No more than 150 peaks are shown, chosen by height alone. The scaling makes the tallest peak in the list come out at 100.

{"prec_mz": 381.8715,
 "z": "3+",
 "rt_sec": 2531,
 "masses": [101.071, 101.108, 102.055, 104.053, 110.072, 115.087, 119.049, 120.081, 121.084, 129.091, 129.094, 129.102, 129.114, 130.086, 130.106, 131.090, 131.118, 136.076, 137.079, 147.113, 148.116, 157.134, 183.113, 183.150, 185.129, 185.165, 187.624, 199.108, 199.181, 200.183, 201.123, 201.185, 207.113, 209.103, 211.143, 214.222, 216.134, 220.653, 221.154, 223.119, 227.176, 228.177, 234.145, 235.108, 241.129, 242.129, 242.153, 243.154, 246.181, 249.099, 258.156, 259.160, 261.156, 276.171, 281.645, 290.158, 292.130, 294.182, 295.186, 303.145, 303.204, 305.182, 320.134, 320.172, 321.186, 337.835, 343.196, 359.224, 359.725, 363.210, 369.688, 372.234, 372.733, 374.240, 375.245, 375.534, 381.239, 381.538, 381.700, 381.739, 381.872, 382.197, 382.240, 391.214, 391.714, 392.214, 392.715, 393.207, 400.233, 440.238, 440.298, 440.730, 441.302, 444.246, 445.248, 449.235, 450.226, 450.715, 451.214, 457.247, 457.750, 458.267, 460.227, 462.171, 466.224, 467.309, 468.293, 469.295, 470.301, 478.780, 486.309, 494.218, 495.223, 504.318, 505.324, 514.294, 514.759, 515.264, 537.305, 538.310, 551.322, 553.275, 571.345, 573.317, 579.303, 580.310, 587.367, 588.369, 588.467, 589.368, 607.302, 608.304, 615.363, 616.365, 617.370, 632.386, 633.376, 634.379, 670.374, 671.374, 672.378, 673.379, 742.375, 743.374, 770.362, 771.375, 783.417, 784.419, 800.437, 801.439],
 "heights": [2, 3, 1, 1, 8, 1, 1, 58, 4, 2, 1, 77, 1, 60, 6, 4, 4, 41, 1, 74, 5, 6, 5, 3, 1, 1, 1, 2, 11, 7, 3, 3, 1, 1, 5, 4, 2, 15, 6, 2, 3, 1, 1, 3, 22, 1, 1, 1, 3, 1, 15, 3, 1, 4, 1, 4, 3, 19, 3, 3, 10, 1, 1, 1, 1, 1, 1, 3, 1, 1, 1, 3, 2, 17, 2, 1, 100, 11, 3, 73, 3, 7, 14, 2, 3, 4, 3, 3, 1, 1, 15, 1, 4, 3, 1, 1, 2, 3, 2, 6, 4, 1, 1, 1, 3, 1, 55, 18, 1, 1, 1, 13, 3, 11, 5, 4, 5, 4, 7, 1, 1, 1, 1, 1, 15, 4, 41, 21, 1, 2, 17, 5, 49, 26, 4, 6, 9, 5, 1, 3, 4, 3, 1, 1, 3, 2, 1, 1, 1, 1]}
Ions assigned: 147.113 y1+ +K, 246.181 y2+ +V, 303.204 y3+ +G, 374.240 y4+ +A, 187.624 y4++, 537.305 y5+ +Y, 320.172 b2+ +YR, 494.218 b4+ +AC, 607.302 b5+ +L, 770.362 b6+ +Y, 129.102 y1-H2O+, 130.086 y1-NH3+, 303.145 b2-NH3+, 363.210 a3+, 466.224 a4+, 579.303 a5+, 742.375 a6+, 381.872 precursor+++, 292.130 int YAG, 101.108 imm(K), 129.114 imm(R), 136.076 imm(Y), 130.106 y1-H2O+ isotope, 131.090 y1-NH3+ isotope, 137.079 imm(Y) isotope, 148.116 y1+ isotope, 375.245 y4+ isotope, 495.223 b4+ isotope, 538.310 y5+ isotope, 580.310 a5+ isotope, 608.304 b5+ isotope, 743.374 a6+ isotope
Peptide call: YRACLYAGVK (firm, 99%)
Modifications: none | Elemental formula: C52H82N14O13S | Mass error: +1.8 ppm | Backbone bonds with an ion: 7 of 9 | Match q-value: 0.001 | Precursor neutral mass: 1142.593 Da

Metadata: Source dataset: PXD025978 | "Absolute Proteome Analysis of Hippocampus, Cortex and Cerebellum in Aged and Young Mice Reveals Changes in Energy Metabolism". The sample under study is from Mus musculus. Protease for the digest: trypsin. Precursors were fragmented using HCD; instrument: Q Exactive HF.